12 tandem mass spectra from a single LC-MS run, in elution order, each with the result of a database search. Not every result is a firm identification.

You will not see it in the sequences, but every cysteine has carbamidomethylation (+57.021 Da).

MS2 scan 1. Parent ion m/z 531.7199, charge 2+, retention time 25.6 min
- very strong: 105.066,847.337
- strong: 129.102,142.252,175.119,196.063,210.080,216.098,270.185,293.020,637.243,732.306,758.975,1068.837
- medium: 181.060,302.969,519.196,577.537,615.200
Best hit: SQDSDEEPR 90%
What each peak is: y1 +R = 175.12, y6 = 732.31, y7 +D = 847.34, b2 +SQ = 216.10

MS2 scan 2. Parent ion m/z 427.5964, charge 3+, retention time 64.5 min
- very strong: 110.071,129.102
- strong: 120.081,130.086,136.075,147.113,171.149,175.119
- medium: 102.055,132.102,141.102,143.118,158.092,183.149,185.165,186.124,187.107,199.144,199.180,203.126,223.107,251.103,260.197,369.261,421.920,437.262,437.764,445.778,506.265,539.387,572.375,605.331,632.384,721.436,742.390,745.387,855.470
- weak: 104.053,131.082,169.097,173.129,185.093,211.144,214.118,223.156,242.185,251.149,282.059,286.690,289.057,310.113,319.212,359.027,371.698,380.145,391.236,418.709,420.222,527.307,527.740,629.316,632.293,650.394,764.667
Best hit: KVVVLHVDMLK 99%
What each peak is: y1 +K = 147.11, y2 +L = 260.20, y3 +M = 391.24, y4 +D = 506.27, y5 +V = 605.33, y6 +H = 742.39, y6^2 = 371.70, y7 +L = 855.47, y9^2 +VV = 527.31, b5 = 539.39, b8^2 +HVD = 445.78, y1-H2O = 129.10, y1-NH3 = 130.09, y2-H2O = 242.19, b2-NH3 = 211.14, b8-NH3^2 = 437.26, parent-NH3^3 = 421.92, Imm-M = 104.05, Imm-H = 110.07

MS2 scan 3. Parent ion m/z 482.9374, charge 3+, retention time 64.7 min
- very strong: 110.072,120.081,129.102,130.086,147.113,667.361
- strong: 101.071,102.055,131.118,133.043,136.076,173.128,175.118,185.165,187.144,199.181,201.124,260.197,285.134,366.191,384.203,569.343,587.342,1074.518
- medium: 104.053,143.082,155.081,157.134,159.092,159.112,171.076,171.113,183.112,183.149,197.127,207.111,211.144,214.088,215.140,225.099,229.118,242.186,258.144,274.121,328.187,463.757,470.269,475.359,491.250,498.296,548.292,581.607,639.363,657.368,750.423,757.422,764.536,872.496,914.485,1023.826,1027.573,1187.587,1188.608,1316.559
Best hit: ICTTLREEALIK 90%
What each peak is: y1 +K = 147.11, y2 +I = 260.20, y3^2 +L = 187.14, y10^2 = 587.34, y11^2 +C = 667.36, b2 +IC = 274.12, b9 = 1074.52, y1-H2O = 129.10, y1-NH3 = 130.09, y2-H2O = 242.19, Imm-E = 102.06, Imm-C(cam) = 133.04

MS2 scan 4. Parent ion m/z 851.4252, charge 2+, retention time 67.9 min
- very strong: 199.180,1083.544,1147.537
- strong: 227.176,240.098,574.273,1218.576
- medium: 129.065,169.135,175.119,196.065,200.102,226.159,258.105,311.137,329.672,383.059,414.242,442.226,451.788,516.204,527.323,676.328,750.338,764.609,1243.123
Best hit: LIEQAPVQM[Oxidation]GEESVR 90%
What each peak is: y1 +R = 175.12, y6 = 676.33, y10 = 1147.54, y10^2 = 574.27, y11 +A = 1218.58, b2 +LI = 227.18, b10 = 1083.54, a2 = 199.18, internal-QA = 200.10, internal-IEQA = 442.23

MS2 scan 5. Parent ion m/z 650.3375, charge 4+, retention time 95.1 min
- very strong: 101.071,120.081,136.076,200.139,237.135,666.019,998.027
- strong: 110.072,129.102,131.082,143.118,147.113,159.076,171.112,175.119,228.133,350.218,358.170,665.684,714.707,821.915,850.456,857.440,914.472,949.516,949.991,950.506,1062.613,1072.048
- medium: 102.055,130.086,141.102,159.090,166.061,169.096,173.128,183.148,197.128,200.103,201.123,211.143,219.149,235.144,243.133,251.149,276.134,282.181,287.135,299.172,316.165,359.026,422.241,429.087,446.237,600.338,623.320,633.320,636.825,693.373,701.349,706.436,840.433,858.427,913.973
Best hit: SAQAVFPAIAQEIGREELCRPAGK 90%
What each peak is: y1 +K = 147.11, y11^2 = 636.83, y12^2 +I = 693.37, y14^2 +QE = 821.92, y15^2 +A = 857.44, y16^2 +I = 913.97, y17^2 +A = 949.52, y18^2 +P = 998.03, y18^3 = 665.68, y19^3 +F = 714.71, b2 +SA = 159.08, b3 +Q = 287.14, b4 +A = 358.17, b7 +VFP = 701.35, y1-H2O = 129.10, y1-NH3 = 130.09, a2 = 131.08, internal-PAI = 282.18, internal-QAV = 299.17, internal-FPA = 316.17, internal-QAVF = 446.24, Imm-Q = 101.07, Imm-E = 102.06, Imm-F = 120.08, y18^3 M+1 = 666.02

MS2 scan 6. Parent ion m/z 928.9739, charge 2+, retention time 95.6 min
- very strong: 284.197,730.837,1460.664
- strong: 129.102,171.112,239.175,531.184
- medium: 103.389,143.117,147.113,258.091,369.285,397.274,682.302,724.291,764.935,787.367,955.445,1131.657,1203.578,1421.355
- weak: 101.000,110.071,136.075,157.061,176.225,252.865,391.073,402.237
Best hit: GLLLPCSADPSLAQEASK 90%
What each peak is: y1 +K = 147.11, y12 = 1203.58, y13^2 +C = 682.30, y14 +P = 1460.66, y14^2 = 730.84, y15^2 +L = 787.37, b2 +GL = 171.11, b3 +L = 284.20, b4 +L = 397.27, y1-H2O = 129.10, a2 = 143.12, a4 = 369.29, internal-PC = 258.09, internal-PCSAD = 531.18

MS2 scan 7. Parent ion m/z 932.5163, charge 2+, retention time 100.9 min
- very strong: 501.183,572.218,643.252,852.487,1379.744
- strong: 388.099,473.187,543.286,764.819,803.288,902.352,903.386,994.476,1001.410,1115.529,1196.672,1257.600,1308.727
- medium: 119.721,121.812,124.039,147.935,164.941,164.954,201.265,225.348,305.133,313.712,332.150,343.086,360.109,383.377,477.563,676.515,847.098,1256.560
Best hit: ATGAAIAGQASLPVLPGVDR 60%
What each peak is: y5 = 543.29, y8 +PVL = 852.49, y13 = 1308.73, y14 +A = 1379.74

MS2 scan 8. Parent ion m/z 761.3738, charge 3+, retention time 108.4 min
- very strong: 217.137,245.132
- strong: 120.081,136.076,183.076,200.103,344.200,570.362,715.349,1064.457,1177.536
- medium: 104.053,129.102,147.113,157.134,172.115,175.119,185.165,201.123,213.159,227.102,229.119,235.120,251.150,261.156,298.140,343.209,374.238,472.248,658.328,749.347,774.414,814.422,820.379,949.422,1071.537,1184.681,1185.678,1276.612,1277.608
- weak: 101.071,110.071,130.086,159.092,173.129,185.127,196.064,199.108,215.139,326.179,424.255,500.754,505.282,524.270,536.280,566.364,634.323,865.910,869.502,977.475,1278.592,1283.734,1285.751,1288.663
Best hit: LHPESPLPEAFSYVGWEPAR 90%
What each peak is: y1 +R = 175.12, y3 +PA = 343.21, y4 +E = 472.25, y5 +W = 658.33, y6 +G = 715.35, y7 +V = 814.42, y8 +Y = 977.48, b2 +LH = 251.15, b7 = 774.41, b9^2 +PE = 500.75, b10 +A = 1071.54, b10^2 = 536.28, y3-NH3 = 326.18, internal-PEA = 298.14, internal-PESPL = 524.27, Imm-H = 110.07, Imm-F = 120.08, Imm-Y = 136.08, Imm-W = 159.09

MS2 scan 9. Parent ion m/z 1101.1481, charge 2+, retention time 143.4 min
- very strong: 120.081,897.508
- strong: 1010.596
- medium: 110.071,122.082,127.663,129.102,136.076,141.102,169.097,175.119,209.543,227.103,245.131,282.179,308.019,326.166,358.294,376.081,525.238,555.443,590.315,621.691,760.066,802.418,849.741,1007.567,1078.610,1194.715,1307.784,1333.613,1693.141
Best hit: APILQEEILALIPNQNALLK 90%
What each peak is: y8 = 897.51, y9 +I = 1010.60, y11 +AL = 1194.72, y12 +L = 1307.78, b2 +AP = 169.10, b3 +I = 282.18, b9 = 1007.57, b10 +A = 1078.61, y1-H2O = 129.10, a2 = 141.10, internal-PNQNA = 525.24

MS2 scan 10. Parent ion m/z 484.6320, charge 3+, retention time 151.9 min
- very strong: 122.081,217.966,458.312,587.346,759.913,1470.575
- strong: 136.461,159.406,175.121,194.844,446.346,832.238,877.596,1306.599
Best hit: VPVLETLIELVAR 90%
What each peak is: y1 +R = 175.12, y4 +LVA = 458.31, y5 +E = 587.35

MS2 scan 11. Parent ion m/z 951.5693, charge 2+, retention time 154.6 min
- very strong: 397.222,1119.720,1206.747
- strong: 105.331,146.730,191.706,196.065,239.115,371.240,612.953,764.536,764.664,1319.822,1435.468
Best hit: WPLWLSPLQVVVIPVR 90%
What each peak is: y3 +PVR = 371.24, y10 = 1119.72, y11 +S = 1206.75, y12 +L = 1319.82, b3 +WPL = 397.22

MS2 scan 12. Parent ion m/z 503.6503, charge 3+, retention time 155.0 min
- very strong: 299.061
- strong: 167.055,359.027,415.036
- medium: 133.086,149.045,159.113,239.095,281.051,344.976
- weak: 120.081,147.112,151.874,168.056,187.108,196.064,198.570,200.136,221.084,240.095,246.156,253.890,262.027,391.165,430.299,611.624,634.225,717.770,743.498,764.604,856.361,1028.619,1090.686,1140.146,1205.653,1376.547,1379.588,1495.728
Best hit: SVGPALLQSLLGLLK 90%
What each peak is: y1 +K = 147.11, y4 +GLL = 430.30, y7 +SLL = 743.50, b2 +SV = 187.11, a2 = 159.11

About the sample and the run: The sample is from Mus musculus. Nuclear extract, anti-FLAG bead pull-down, 3xFLAG peptide elution, SDS-PAGE, in-gel trypsin digestion, StageTip cleanup; nanoLC on 50 cm EASY-Spray column, Orbitrap Fusion Lumos DDA with HCD and ion trap MS2. Experimental condition: strain: E14 embryonic stem cells; material: nuclear extract; genotype: endogenous N-terminal FLAG-HA-tagged Kat6b; treatment: FLAG affinity purification, bait KAT6B; extract: anti-FLAG pull-down eluate, in-gel trypsin digest. The protein sample was treated with trypsin for digestion. The instrument in this experiment was Orbitrap Fusion Lumos; ions were fragmented by HCD.